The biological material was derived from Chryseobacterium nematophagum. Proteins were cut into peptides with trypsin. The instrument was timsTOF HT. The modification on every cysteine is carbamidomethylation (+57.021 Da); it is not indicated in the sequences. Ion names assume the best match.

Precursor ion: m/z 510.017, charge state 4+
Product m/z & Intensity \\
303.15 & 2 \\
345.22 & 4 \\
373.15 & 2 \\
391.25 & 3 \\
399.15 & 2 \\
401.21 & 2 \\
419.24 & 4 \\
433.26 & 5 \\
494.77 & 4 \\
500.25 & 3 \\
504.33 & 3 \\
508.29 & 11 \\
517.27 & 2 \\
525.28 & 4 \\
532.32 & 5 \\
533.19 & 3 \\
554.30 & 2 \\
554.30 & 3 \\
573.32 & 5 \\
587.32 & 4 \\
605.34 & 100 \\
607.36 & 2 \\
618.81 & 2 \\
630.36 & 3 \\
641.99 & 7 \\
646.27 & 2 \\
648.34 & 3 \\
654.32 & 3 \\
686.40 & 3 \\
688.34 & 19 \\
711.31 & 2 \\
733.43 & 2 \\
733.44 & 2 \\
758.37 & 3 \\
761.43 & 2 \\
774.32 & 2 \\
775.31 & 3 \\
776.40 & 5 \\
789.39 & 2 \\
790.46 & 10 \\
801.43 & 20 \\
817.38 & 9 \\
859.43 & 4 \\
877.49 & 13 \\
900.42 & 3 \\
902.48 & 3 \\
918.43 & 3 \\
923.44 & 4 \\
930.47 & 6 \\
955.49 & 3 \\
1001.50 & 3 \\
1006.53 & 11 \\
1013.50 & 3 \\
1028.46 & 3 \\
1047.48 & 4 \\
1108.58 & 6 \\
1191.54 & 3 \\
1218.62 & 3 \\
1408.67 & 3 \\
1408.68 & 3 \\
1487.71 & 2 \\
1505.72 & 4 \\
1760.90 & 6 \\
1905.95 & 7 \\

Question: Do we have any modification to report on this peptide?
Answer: Yes, it bears deamidation on Q8.

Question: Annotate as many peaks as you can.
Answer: y3 +IGR = 345.22; y4 +Y = 508.29; y5 +P = 605.34; y6 +K = 733.44; y7 +G = 790.46; y8 +S = 877.49; y9 +E = 1006.53; y10++ +T = 554.30; y11++ +Q[Deamidated] = 618.81; y13 +GD = 1408.67; y14 +P = 1505.72; y16 +RV = 1760.90; y17+++ +Y = 641.99; b3 +IYR = 433.26; b4 +V = 532.32; b6 +PG = 686.40; b7 +D = 801.43; b7++ = 401.21; b8 +Q[Deamidated] = 930.47; y9-H2O++ = 494.77; y11-H2O = 1218.62; y14-H2O = 1487.71; y17-H2O = 1905.95; b9-H2O = 1013.50; a4 = 504.33; a8 = 902.48; int(PGDQ[Deamidated]) = 399.15; int(YRV) = 419.24

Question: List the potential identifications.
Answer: {"IYRVPGDQ[Deamidated]TESGKPYIGR": "confident"}